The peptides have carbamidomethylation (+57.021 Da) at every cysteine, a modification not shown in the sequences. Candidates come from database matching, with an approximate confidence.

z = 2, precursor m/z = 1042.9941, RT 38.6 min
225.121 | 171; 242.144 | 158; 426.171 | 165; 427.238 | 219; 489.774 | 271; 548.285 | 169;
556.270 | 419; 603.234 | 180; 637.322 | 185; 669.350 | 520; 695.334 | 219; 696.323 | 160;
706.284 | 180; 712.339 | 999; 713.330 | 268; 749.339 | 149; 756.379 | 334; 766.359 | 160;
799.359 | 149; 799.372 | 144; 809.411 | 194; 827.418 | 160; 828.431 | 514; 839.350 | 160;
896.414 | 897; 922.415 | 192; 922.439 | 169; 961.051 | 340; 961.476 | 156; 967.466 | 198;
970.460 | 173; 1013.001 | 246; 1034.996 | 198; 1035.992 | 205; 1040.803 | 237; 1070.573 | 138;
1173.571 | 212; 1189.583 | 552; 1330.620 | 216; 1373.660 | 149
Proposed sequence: IQGQELSAYQAPSPPAHSGF (99%)
Calculated mass: 2083.9963 Da; Precursor mass error: -10.9 ppm; Matched intensity: 49%; Bond coverage: 10 of 19; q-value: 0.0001; Order not fixed by the main ion series: I1-Q2, G3-Q4, Y9-Q10, P14-F20
Peak labels: 225.121 is b2-NH3, 427.238 is b4, 556.270 is b5, 669.350 is b6, 712.339 is y7, 756.379 is b7, 799.372 is y8, 809.411 is b8-H2O, 827.418 is b8, 896.414 is y9, 922.439 is y18++, 967.466 is y10, 1189.583 is b11, 1373.660 is b13

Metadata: The sample: organism: Macaca fascicularis; material: sperm. The sample was digested using trypsin. The measurements were made on timsTOF Pro.